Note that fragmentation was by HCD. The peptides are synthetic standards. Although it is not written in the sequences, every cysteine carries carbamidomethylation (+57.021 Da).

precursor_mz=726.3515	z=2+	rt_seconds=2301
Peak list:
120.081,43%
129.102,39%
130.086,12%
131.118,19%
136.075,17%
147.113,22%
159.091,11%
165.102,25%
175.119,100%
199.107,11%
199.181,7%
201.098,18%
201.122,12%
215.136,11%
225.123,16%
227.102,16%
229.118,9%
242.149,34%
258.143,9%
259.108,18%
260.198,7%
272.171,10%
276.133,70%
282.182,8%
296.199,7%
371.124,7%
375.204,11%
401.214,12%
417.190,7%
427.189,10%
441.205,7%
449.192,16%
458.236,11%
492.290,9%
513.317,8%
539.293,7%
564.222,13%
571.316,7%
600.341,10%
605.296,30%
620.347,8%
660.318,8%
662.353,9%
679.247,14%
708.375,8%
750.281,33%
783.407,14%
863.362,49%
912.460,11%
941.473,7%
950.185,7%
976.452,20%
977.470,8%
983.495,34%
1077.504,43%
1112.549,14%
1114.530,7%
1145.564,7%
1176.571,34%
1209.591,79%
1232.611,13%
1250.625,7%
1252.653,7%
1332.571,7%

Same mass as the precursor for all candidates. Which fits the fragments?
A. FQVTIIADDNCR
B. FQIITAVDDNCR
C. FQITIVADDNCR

Final answer: A, FQVTIIADDNCR.

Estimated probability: 99%
Assigned peaks: 120.081 is imm. F | 175.119 is y1 | 201.122 is int. VT | 259.108 is b2-NH3 | 276.133 is b2 | 375.204 is b3 | 449.192 is y3 | 458.236 is b4-H2O | 564.222 is y4 | 679.247 is y5 | 750.281 is y6 | 863.362 is y7 | 976.452 is y8 | 1077.504 is y9 | 1176.571 is y10
Probable second peptide in the scan: IQPEAEYQGFLR [z=2] - 242.149 is b2 | 492.290 is y4 | 912.460 is y7 | 983.495 is y8 | 1209.591 is y10